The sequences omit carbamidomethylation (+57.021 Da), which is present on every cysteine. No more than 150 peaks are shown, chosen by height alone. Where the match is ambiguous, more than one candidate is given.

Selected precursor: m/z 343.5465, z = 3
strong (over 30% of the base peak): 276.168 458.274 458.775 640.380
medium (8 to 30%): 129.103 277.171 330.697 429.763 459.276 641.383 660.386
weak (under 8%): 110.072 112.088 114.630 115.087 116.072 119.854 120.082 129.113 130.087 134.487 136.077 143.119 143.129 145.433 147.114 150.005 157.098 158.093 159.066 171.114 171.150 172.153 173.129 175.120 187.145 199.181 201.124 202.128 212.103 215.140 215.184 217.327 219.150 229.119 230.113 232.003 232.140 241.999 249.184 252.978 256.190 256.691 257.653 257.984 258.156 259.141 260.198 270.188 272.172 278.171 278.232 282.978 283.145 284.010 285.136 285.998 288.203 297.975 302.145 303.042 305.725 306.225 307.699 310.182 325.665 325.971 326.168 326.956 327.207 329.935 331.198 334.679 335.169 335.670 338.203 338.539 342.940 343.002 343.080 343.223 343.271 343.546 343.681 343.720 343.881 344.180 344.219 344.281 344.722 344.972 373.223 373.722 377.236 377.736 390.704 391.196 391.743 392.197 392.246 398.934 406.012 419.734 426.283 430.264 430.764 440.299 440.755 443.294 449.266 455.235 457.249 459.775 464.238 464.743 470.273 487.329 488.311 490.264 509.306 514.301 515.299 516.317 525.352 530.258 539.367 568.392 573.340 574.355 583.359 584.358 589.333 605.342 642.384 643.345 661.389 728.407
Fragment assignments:
  175.120 y(1) +R
  276.168 y(2) +T
  391.196 y(3) +D
  490.264 y(4) +V
  589.333 y(5) +V
  373.223 y(6)++ +R
  429.763 y(7)++ +I
  458.274 y(8)++ +G
  171.114 b(2) +LG
  440.299 b(4) +IR
  539.367 b(5) +V
  270.188 b(5)++
  377.236 b(7)++ +VD
  158.093 y(1)-NH3
  258.156 y(2)-H2O
  259.141 y(2)-NH3
  728.407 y(6)-NH3
  449.266 y(8)-H2O++
  143.119 a(2)
  343.546 parent+++
  426.283 internal GIRV
  470.273 internal RVVD
  112.088 immonium R-NH3
  129.113 immonium R
  277.171 y(2) 13C
  278.171 y(2) 13C2
  343.881 parent+++ 13C
  373.722 y(6)++ 13C
  392.197 y(3) 13C
  430.264 y(7)++ 13C
  430.764 y(7)++ 13C2
  458.775 y(8)++ 13C
  459.276 y(8)++ 13C2
  459.775 y(8)++ 13C3
Top candidate: LGIRVVDTR
Confidence in the match: high, 99%
Theoretical neutral mass: 1027.6138 Da; Precursor error: +3.7 ppm; Share of listed intensity explained: 56%; From protein: 2-hydroxyacyl-CoA lyase 2 (ILVBL, A1L0T0); Position in protein: 88-96; Protein's organism: Homo sapiens; Measured neutral mass: 1027.618 Da; Order not shown by the fragments: none

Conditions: The biological source of the sample is Homo sapiens. Enzymatic digestion was performed using trypsin. Frag. method: HCD.